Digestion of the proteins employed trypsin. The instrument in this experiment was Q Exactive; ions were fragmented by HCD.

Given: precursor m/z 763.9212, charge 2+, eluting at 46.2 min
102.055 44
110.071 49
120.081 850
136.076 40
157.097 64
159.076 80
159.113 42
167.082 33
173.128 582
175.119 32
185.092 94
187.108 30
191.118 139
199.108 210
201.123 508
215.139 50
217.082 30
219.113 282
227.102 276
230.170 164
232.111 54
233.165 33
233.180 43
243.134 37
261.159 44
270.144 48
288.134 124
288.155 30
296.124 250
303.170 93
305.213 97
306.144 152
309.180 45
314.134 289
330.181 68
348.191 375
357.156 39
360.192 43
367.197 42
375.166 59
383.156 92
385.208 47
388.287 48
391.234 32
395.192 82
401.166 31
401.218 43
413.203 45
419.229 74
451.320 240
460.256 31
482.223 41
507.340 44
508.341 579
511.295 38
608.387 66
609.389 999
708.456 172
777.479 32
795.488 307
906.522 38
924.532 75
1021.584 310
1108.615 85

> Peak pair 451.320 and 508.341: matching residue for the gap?
The observed gap, 57.021, agrees with the residue mass of glycine (G), 57.021.

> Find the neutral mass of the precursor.
Applying (m/z − 1.00728) × 2 yields 1525.828 Da.

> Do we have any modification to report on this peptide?
Yes. Modification entry: a TMTpro tag on K12.

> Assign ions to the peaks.
immonium E (102.06), immonium F (120.08), internal SP-CO (157.10), internal AS (159.08), internal SV-CO (159.11), internal SP-H2O (167.08), a(2)+ (173.13), internal SP (185.09), internal SV (187.11), internal FA-CO (191.12), internal PE-CO (199.11), b(2)+ (201.12), internal ES (217.08), internal FA (219.11), internal PE (227.10), internal IF-CO (233.17), internal IF (261.16), internal SVT-H2O (270.14), internal FAS-H2O (288.13), internal SVT (288.16), internal SPE-H2O (296.12), cleaved tag (305.21), internal FAS (306.14), internal SPE (314.13), b(3)-H2O+ (330.18), b(3)+ (348.19), a(4)+ (391.23), internal SPES (401.17), b(4)-H2O+ (401.22), internal PESV (413.20), b(4)+ (419.23), y(1)+ (451.32), y(2)+ (508.34), y(7)++ (511.30), y(3)+ (609.39), y(4)+ (708.46), y(5)-H2O+ (777.48), y(5)+ (795.49), y(6)-H2O+ (906.52), y(6)+ (924.53), y(7)+ (1021.58), y(8)+ (1108.62)

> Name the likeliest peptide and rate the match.
SIFASPESVTGK(+304.21) (99%)